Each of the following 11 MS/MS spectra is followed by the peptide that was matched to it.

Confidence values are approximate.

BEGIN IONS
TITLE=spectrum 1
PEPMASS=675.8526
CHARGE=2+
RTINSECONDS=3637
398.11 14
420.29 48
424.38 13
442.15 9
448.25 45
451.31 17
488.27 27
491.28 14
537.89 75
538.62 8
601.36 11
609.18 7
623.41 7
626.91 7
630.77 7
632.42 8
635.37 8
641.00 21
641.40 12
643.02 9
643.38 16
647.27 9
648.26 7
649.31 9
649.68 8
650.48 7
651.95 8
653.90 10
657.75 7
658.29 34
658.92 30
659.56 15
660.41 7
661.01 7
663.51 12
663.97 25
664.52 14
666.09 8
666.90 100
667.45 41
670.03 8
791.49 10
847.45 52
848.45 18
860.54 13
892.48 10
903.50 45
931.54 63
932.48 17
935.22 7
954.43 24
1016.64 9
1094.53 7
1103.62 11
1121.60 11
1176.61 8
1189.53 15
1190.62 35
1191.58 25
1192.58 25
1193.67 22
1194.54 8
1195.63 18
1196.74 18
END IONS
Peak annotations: y3 448.25 | y7 860.54 | y8 931.54 | b1 420.29 | b2 491.28 | b6 903.50 | b7 1016.64 | b8 1176.61 | p-H2O 2+ 666.90 | y8 isotope 932.48
ID: [TMTpro]-DAPLSDLC[Carbamidomethyl]R
How sure: 0.98

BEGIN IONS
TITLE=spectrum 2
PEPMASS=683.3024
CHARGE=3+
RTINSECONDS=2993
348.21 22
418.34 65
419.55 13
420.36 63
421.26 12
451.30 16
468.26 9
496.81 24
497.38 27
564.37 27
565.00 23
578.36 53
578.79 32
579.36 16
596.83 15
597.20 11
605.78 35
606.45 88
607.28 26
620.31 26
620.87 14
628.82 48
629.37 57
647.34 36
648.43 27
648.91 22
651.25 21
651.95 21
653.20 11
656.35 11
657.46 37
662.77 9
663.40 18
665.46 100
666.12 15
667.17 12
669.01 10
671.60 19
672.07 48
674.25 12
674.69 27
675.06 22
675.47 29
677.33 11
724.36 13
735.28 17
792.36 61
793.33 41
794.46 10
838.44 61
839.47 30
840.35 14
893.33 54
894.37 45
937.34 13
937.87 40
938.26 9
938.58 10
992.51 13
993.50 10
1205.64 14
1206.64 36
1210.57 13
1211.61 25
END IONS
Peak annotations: y5 606.45 | y6 735.28 | y8 893.33 | y11 1210.57 | y11 2+ 605.78 | y12 2+ 662.77 | b2 564.37 | b3 724.36 | b4 838.44 | b6 992.51 | b7 2+ 578.36 | b8 2+ 628.82 | b9 2+ 657.46 | b14 2+ 937.87 | y7 or y14 2+ 792.36 | y5 isotope 607.28 | b4 isotope 839.47 | b6 isotope 993.50
ID: [TMTpro]-C[Carbamidomethyl]VC[Carbamidomethyl]NPGYTGEDC[Carbamidomethyl]GVR
How sure: 0.99

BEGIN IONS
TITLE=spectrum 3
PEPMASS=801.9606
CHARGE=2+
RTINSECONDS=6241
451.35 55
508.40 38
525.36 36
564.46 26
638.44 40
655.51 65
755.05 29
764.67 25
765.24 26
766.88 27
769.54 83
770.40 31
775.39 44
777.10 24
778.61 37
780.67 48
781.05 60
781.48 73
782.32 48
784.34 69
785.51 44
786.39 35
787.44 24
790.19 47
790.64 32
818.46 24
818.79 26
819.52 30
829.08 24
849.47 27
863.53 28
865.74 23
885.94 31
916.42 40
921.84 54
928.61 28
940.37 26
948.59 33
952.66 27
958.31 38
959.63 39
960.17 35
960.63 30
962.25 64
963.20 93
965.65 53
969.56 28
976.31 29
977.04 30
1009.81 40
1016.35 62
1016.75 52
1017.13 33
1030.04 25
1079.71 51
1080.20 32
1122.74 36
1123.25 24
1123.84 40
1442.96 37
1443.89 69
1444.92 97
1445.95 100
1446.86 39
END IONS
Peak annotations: y1 451.35 | y2 508.40 | y3 655.51 | y4 818.46 | y5 965.65 | b2 525.36 | b3 638.44 | b5 948.59
ID: [TMTpro]-GYLFYFGK[TMTpro]
How sure: 0.90

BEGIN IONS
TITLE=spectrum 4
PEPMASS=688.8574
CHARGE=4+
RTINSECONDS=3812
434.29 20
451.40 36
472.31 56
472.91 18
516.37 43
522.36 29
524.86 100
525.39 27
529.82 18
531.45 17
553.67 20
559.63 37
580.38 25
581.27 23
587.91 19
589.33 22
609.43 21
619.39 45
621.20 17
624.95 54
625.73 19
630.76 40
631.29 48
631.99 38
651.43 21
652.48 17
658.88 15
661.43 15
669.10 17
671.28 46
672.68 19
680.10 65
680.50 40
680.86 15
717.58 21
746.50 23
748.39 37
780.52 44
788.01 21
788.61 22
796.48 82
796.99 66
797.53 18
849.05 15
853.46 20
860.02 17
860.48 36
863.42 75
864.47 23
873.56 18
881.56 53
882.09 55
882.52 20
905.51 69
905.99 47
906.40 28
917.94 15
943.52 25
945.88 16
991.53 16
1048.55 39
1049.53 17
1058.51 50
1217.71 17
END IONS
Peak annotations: y4 522.36 | y5 609.43 | y7 780.52 | y8 943.52 | y8 2+ 472.31 | y9 1058.51 | y9 2+ 529.82 | y11 2+ 796.48 | y12 2+ 853.46 | y13 2+ 881.56 | y14 2+ 945.88 | y14 3+ 630.76 | b1 434.29 | b3 619.39 | b4 748.39 | b5 863.42 | b6 991.53 | b7 1048.55 | b11 2+ 905.51 | b5 isotope 864.47 | b7 isotope 1049.53
ID: [TMTpro]-EGQEDQGLTK[TMTpro]DYGNSPLHR
How sure: 0.99

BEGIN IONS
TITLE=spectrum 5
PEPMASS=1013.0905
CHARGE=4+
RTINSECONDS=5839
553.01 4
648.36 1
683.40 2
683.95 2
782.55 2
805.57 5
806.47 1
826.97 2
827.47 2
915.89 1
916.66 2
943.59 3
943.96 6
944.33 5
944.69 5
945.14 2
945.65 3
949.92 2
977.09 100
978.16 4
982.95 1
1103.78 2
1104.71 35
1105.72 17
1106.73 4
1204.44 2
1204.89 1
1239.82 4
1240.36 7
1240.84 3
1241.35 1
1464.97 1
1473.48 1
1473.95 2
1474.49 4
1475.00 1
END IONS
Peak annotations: y4 805.57 | y7 1104.71 | y7 2+ 553.01 | b16 2+ 944.69 | b22 2+ 1239.82 | y4 isotope 806.47 | y7 isotope 1105.72
ID: [TMTpro]-EPVRAPAVAVAPTPVQPPIIVAPVATVPAMPQEK[TMTpro]
How sure: 0.90

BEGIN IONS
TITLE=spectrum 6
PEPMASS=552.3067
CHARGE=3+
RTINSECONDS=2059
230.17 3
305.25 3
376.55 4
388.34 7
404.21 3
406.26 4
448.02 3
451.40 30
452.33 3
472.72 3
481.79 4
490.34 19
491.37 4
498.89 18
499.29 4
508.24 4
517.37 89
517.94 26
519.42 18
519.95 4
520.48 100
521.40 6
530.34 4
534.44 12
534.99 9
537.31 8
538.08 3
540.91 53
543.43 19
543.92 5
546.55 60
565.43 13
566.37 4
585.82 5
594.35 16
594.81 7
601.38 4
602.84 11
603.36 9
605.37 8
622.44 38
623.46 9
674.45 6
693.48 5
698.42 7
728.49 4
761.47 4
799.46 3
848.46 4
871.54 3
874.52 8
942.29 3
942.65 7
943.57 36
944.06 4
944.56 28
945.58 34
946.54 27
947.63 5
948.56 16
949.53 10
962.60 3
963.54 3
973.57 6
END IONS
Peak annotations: y1 451.40 | y2 565.43 | y3 622.44 | y4 693.48 | y6 2+ 448.02 | y8 2+ 534.99 | b2 490.34 | b4 674.45 | b5 761.47 | b6 848.46 | b7 962.60 | b8 2+ 517.37 | b10 2+ 602.84 | y3-NH3 605.37 | p-H2O 3+ 546.55 | y1 isotope 452.33 | y2 isotope 566.37 | y3 isotope 623.46
ID: [TMTpro]-GQPSSSNAGNK[TMTpro]
How sure: 0.90

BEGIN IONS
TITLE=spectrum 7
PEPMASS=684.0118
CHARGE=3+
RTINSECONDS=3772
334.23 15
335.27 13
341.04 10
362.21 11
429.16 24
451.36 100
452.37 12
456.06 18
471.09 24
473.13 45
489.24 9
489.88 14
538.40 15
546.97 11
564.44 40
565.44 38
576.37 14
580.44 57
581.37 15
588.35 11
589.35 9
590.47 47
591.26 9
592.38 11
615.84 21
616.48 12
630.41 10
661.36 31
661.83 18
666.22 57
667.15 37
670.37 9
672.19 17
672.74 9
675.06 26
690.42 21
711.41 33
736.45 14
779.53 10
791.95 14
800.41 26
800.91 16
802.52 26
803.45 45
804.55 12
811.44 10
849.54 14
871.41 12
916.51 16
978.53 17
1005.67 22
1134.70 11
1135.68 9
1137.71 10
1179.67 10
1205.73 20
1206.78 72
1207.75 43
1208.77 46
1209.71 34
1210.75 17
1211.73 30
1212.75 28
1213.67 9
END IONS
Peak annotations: y1 451.36 | y2 580.44 | y3 711.41 | y4 871.41 | b3 576.37 | b4 736.45 | b5 849.54 | b6 978.53 | b6 2+ 489.88 | b7 2+ 546.97 | b8 1179.67 | b8 2+ 590.47 | b9 2+ 670.37 | b11 2+ 800.41 | b9-H2O 2+ 661.36 | y1 isotope 452.37 | y2 isotope 581.37
ID: [TMTpro]-TAVC[Carbamidomethyl]IENSC[Carbamidomethyl]MEK[TMTpro]
How sure: 0.99

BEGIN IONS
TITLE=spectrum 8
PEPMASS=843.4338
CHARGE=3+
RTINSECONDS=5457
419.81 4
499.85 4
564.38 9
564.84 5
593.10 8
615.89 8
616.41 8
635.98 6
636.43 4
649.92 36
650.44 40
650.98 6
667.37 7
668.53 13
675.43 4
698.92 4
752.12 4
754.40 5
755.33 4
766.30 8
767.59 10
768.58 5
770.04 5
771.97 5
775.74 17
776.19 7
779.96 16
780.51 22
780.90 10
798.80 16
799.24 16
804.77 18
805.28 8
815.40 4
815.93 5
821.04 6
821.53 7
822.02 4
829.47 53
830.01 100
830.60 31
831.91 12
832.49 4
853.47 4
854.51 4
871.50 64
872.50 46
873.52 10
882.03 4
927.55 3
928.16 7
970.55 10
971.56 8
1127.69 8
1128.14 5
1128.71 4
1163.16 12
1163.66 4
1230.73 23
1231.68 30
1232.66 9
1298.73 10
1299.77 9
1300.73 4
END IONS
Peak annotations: y6 675.43 | y8 871.50 | y9 970.55 | y11 1230.73 | y11 2+ 615.89 | b3 668.53 | b4 767.59 | b5 2+ 419.81 | b6 2+ 499.85 | b7 1127.69 | b7 2+ 564.38 | b8 2+ 593.10 | b9 1298.73 | b9 2+ 649.92 | b11 2+ 779.96 | b12 2+ 829.47 | b14 2+ 927.55 | b18 3+ 775.74 | b19 3+ 804.77 | y8-H2O 853.47 | b4 isotope 768.58 | y8 isotope 872.50 | y9 isotope 971.56 | b9 isotope 1299.77
ID: [TMTpro]-HIIVAC[Carbamidomethyl]EGNPYVPVHFDASV
How sure: 0.99

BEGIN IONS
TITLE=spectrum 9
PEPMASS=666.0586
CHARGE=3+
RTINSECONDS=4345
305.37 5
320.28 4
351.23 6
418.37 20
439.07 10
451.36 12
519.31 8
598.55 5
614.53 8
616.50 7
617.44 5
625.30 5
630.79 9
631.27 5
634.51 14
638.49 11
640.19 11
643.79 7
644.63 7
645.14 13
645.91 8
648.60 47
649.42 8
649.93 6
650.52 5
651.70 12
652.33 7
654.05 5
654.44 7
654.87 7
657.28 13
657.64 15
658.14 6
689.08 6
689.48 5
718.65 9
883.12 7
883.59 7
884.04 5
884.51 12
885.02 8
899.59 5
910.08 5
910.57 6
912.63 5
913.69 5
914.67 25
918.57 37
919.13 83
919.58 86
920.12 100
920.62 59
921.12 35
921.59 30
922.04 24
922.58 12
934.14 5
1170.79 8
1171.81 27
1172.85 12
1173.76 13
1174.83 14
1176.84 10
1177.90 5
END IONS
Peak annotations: y1 451.36 | y3-NH3 634.51 | y6 2+ or b5 2+ 439.07
ID: [TMTpro]-GVC[Carbamidomethyl]VRPFPGAVTK[TMTpro]
How sure: 0.90

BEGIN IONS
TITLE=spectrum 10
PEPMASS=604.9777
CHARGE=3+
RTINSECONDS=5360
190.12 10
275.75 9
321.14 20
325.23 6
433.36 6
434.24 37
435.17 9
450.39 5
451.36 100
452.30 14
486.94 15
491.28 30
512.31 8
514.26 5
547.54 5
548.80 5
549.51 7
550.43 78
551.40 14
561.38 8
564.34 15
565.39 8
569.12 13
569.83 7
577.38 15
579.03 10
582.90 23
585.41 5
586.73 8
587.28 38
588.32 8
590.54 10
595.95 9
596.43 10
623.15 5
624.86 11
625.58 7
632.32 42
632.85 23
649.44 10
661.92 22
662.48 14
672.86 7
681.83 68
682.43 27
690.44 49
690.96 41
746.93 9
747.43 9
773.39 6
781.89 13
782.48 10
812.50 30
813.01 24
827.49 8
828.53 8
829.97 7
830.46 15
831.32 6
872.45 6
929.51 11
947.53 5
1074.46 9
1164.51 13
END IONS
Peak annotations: y1 451.36 | y2 550.43 | y2 2+ 275.75 | y3 649.44 | y3 2+ 325.23 | y8 2+ 548.80 | y10 2+ 661.92 | y11 2+ 690.44 | y12 2+ 746.93 | y13 2+ 812.50 | b1 190.12 | b2 321.14 | b3 434.24 | b4 491.28 | b5 588.32 | b11 1164.51 | b11 2+ 582.90 | b12 2+ 632.32 | b13 2+ 681.83 | y1-H2O 433.36 | b13-H2O 2+ 672.86 | b3 isotope 435.17 | y1 isotope 452.30 | y2 isotope 551.40
ID: [Acetyl]-M[Oxidation]MLGPEGGEGFVVK[TMTpro]
How sure: 0.90
Alternative assignments: [Acetyl]-MM[Oxidation]LGPEGGEGFVVK[TMTpro], 0.05
Localization is not certain.

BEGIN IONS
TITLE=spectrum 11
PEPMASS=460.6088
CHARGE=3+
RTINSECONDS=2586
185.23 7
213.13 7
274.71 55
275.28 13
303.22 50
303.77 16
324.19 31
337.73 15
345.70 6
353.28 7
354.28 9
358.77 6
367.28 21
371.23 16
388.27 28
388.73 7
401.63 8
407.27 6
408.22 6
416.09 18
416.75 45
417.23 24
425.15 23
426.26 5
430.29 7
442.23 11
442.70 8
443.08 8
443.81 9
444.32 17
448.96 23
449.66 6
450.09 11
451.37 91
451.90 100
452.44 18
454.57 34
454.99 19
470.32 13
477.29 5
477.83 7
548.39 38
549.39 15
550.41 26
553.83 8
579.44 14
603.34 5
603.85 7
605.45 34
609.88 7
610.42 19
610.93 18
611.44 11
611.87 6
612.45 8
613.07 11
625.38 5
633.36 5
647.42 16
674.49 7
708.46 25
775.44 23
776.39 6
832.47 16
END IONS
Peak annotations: y1 451.37 | y3 605.45 | y3 2+ 303.22 | y4 2+ 367.28 | b3 647.42 | b3 2+ 324.19 | b4 775.44 | b4 2+ 388.27 | y2 2+ or b2 2+ 274.71 | b5 2+ or y5 2+ 416.75 | y2 or b2 548.39 | b5 or y5 832.47 | p-H2O 3+ 454.57 | b4 isotope 776.39
ID: [TMTpro]-ENVQGPK[TMTpro]
How sure: 0.90
Alternative assignments: [TMTpro]-RADQGPK[TMTpro], 0.10
More than one peptide fits the precursor and some of the fragments.

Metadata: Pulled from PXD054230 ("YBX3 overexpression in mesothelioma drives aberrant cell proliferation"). Sample source (organism): Homo sapiens. The study examines changes in RNA-binding proteins in malignant pleural mesothelioma using orthogonal organic phase separation (OOPS). Interfaces (RNA-bound proteins) and inputs (total proteome) of three patient-derived mesothelioma cell lines and healthy primary control cells grown under standard conditions were TMT-multiplexed and analysed, with each deposited result covering all cell lines. Sample details: material: cultured cells; extract: OOPS interface (RNA-bound proteins); mixed conditions: mesothelioma patient-derived cell lines 7T, 8T, 13T and healthy primary control cells. The digestion used trypsin. Run on Orbitrap Fusion Lumos, fragmented with CID. Fragment m/z values are accurate only to about 0.5.